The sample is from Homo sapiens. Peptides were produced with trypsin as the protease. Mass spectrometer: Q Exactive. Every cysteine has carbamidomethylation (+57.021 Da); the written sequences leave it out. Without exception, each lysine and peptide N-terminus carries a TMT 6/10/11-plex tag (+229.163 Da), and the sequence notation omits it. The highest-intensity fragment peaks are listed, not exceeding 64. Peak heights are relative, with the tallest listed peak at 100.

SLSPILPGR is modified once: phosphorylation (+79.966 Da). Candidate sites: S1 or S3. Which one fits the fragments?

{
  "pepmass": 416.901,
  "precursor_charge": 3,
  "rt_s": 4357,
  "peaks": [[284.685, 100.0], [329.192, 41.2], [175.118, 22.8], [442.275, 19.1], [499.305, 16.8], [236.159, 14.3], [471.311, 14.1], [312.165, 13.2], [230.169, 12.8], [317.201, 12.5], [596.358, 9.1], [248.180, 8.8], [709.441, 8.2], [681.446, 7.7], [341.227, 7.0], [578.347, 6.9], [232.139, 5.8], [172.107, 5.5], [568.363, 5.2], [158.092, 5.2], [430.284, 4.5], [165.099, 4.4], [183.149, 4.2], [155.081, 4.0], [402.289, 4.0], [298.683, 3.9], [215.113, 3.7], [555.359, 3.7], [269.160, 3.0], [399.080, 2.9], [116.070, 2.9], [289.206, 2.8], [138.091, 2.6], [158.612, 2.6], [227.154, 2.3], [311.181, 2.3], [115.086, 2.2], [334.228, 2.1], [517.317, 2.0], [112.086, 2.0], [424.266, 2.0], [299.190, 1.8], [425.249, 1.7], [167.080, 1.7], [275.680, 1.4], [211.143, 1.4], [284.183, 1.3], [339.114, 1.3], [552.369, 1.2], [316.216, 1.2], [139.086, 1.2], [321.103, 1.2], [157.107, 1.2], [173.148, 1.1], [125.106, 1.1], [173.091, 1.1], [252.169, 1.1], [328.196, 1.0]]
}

The modification lies on S3, hence SLS(+79.97)PILPGR. Judged by b1+ at 317.201 and b2+ at 430.284, the fit is to S3 and not to S1.

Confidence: confident
Annotated peaks:
y3+: 329.192
y1+: 175.118
y4+: 442.275
b3-H3PO4+: 499.305
y3-NH3+: 312.165
whole tag: 230.169
b1+: 317.201
b4-H3PO4+: 596.358
b5-H3PO4+: 709.441
y2+: 232.139
y1-NH3+: 158.092
b2+: 430.284
y3++: 165.099
internal PI-CO: 183.149
internal PG: 155.081
a2+: 402.289
y2-NH3+: 215.113
y5+: 555.359
a1+: 289.206
y3-H2O+: 311.181
R-NH3 immonium: 112.086
y4-H2O+: 424.266
y4-NH3+: 425.249
internal PI: 211.143
y1-H2O+: 157.107